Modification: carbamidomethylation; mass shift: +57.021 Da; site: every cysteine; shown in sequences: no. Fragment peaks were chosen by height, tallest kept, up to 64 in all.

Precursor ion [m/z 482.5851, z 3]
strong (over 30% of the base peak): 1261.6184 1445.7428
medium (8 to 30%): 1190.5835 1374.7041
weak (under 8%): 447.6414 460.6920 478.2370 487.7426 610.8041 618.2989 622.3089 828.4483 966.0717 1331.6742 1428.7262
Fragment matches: y4 618.2989; y8 1190.5835; y9 +A 1261.6184; y10 +L 1374.7041; b7 828.4483; y9-18^2+ 622.3089; precursor 1445.7428
Proposed peptide: ALAKDK(lac)EWQER
Confidence: doubtful
Other possibilities: ALAK(lac)DKEWQER [doubtful]

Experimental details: Source organism: Mus musculus. Conditions of this sample: material: kidney. For digestion, trypsin was used. Measured on timsTOF Pro. Charge deconvolution was applied to those fragments whose charge was readable.